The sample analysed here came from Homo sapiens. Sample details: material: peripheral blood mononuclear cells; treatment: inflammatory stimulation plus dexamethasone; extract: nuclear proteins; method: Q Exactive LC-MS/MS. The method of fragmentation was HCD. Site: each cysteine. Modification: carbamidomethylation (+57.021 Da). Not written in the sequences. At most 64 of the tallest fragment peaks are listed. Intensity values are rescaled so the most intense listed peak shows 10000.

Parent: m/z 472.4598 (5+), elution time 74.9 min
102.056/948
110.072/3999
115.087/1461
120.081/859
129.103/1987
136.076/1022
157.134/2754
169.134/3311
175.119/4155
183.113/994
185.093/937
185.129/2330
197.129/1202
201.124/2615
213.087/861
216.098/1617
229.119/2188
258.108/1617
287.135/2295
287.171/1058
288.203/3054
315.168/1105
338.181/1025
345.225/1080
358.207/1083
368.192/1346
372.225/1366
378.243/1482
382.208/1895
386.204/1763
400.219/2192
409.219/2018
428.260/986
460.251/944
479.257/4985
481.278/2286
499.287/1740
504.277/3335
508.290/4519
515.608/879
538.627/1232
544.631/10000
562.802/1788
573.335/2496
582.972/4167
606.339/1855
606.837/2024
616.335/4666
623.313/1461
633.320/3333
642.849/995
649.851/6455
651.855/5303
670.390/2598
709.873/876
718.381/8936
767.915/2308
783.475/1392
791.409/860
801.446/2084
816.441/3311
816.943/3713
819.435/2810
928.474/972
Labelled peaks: 544.631 -> y14+++; 718.381 -> y12++; 649.851 -> y11++; 479.257 -> y12+++; 508.290 -> y4; 582.972 -> y15+++; 175.119 -> y1; 110.072 -> immonium H; 816.943 -> y14++ 13C; 169.134 -> PV-CO internal; 816.441 -> y14++; 819.435 -> y7; 157.134 -> a2; 201.124 -> ID-CO internal; 185.129 -> b2; 767.915 -> y13++; 287.135 -> ATGG internal; 481.278 -> b6-H2O; 400.219 -> b5; 229.119 -> ID internal; 606.837 -> y10++ 13C; 409.219 -> y3; 382.208 -> b5-H2O; 606.339 -> y10++; 499.287 -> b6; 216.098 -> TGG internal; 623.313 -> y5; 372.225 -> a5; 197.129 -> PV internal; 315.168 -> TGGV internal; 338.181 -> y2; 136.076 -> immonium Y; 185.093 -> DP-CO internal; 709.873 -> y12-NH3++; 213.087 -> DP internal
Peptide candidates:
1. IATGGVIDPVHSHRVPVDVAYR [99%]
Modifications: none | Error: +0.9 ppm | Matched intensity: 66% | Residues whose order the peaks leave open: I1-A2, T3-G5, H13-V15, P16-V17